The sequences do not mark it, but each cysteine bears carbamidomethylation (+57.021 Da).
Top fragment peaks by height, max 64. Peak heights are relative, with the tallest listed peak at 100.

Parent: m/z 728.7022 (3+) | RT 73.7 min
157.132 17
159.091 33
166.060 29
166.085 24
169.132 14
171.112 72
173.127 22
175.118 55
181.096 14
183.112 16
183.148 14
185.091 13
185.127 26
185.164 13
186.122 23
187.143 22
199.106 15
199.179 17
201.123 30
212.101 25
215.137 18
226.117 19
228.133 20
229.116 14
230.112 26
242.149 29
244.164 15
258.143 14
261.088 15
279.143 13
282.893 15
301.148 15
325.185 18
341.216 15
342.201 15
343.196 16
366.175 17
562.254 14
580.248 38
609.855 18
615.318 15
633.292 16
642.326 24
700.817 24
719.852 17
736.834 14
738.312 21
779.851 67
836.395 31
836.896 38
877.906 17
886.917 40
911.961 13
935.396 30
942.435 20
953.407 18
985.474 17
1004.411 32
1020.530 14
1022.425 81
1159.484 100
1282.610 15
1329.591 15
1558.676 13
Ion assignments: 157.13 = internal-AL-CO, 171.11 = b2, 173.13 = internal-IS-CO, 175.12 = y1, 181.10 = y3++, 183.11 = internal-IS-H2O, 185.13 = internal-AL, 187.14 = internal-TI-CO, 201.12 = internal-IS, 212.10 = internal-QT-H2O, 215.14 = internal-TI, 230.11 = internal-QT, 242.15 = internal-LQ, 301.15 = internal-SAAA, 325.19 = internal-LQT-H2O, 343.20 = internal-LQT, 562.25 = y6, 580.25 = y12++, 633.29 = y7, 700.82 = y15++, 779.85 = y17++, 836.40 = y18++, 836.90 = y18++ 13C, 877.91 = y19-H2O++, 886.92 = y19++, 935.40 = y10, 942.44 = y20-NH3++, 1004.41 = y11-H2O, 1022.43 = y11, 1159.48 = y12, 1329.59 = y14
Potential peptides:
#1 VALQTISAAAVHSGNMASGGEGR 0.99
Mods: none | Chemical formula: C89H150N30O32S | Error: +4.3 ppm | Intensity explained: 63% | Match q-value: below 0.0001 | Protein: RRM domain-containing protein (A0A671VX89) | Species: Sparus aurata | Residues whose order the peaks leave open: V1-A2, L3-Q4, S7-A8, A10-V11, G14-M16, S18-G20, E21-G22

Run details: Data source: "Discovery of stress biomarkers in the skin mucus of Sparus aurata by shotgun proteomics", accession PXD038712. The biological material was derived from Sparus aurata. Sample conditions: material: skin mucus; treatment: hypoxia. Protein digestion was performed with trypsin. The instrument in this experiment was Q Exactive.